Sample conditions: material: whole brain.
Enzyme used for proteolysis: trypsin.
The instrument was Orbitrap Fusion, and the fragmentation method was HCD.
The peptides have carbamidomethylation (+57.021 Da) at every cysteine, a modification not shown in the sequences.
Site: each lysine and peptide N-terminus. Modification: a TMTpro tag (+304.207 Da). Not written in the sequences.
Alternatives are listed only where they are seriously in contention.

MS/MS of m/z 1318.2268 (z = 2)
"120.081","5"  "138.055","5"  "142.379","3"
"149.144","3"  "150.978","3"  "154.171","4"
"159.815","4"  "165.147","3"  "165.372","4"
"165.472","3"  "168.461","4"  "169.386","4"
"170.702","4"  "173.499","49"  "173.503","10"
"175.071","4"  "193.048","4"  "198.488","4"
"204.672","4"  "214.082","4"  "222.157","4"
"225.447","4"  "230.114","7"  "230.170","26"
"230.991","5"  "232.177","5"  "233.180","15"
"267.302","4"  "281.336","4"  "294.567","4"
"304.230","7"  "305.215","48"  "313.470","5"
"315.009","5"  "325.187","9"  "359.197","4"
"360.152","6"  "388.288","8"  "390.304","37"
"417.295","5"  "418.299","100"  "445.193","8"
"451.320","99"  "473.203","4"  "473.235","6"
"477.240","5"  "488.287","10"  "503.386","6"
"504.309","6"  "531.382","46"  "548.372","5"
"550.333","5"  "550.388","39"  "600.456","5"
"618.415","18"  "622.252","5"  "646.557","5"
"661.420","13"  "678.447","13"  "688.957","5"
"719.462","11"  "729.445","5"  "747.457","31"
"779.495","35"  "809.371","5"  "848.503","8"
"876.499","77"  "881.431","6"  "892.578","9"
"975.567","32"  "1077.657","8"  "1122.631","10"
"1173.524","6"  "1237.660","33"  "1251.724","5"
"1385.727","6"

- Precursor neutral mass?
  The m/z less the proton mass (1.00728), all multiplied by 2, is 2634.439 Da.

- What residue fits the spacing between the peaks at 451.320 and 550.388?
  Observed difference: 99.068. Matching residue: valine (V). Residue mass: 99.068.

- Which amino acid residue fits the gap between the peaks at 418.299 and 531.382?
  Gap of 113.083 observed, consistent with residue mass 113.084 for leucine or isoleucine (L/I).

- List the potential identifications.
  LLSEEVFDFSSGQITQVK
Match probability: 99%

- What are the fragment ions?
  F immonium	120.081
int. SS	175.071
int. TQ	230.114
intact tag	305.215
int. SSGQ	360.152
a1	390.304
b1	418.299
int. SEEV	445.193
y1	451.320
a2	503.386
b2	531.382
y2	550.388
b3	618.415
y3-NH3	661.420
y3	678.447
a4	719.462
b4-H2O	729.445
b4	747.457
y4	779.495
a5	848.503
b5	876.499
y5	892.578
b6	975.567
y7	1077.657
b7	1122.631
b8	1237.660
y9	1251.724